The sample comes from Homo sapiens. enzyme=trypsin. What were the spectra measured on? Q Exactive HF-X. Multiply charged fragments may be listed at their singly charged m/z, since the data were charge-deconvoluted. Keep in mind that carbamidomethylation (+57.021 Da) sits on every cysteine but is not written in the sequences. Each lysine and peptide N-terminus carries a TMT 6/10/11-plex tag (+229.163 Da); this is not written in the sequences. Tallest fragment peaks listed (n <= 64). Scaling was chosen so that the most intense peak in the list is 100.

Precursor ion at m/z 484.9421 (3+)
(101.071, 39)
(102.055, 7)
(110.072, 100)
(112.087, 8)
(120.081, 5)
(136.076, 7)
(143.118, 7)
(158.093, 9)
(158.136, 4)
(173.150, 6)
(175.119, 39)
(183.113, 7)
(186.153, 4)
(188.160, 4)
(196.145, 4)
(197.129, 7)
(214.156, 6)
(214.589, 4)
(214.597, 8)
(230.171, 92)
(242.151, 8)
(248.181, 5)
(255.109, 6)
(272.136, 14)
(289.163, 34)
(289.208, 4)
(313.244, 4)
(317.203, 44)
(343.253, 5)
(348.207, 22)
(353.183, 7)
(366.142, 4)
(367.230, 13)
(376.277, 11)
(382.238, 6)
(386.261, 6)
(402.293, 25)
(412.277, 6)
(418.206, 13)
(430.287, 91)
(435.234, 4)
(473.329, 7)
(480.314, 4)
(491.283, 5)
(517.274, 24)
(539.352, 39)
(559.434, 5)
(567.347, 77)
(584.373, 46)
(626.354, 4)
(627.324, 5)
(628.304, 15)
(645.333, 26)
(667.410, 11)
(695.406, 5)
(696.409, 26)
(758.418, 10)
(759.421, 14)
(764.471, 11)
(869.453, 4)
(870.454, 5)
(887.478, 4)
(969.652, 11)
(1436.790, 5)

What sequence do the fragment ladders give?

The precursor sits at m/z 484.9421 with charge 3+, so the neutral mass is 1451.804 Da.

y series from the C-terminal end, starting value H2O + H+ (19.018):
y1 175.119: +156.101 = R
y2 289.163: +114.044 = N
y3 418.206: +129.043 = E
y4 517.274: +99.068 = V
y5 645.333: +128.059 = Q
y6 758.418: +113.085 = L/I
Subtract the last y ion from the whole peptide (MH+): 694.39 = residues left unassigned

b series, N-terminal residue first, counted from a proton (1.007):
b1 317.203: +316.196 = S with the terminal +229.16
b2 430.287: +113.084 = L/I
b3 567.347: +137.060 = H
b4 695.406: +128.059 = Q

Spectrum assigned to SLHQLQVENR (calc. 1451.805 Da). Telling L from I takes more than these masses.

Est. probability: 99%
Labelled peaks:
y1 +R: 175.119
y2 +N: 289.163
y3 +E: 418.206
y4 +V: 517.274
y5 +Q: 645.333
y6 +L: 758.418
b1 +S: 317.203
b2 +L: 430.287
b3 +H: 567.347
b4 +Q: 695.406
b4^2: 348.207
y1-17: 158.093
y2-17: 272.136
y5-18: 627.324
y5-17: 628.304
y7-17: 869.453
b2-18: 412.277
a1: 289.208
a2: 402.293
a3: 539.352
a4: 667.410
internal QL-28: 214.156
internal QL: 242.151
Imm-Q: 101.071
Imm-E: 102.055
Imm-H: 110.072
Imm-R-17: 112.087
tag ion: 230.171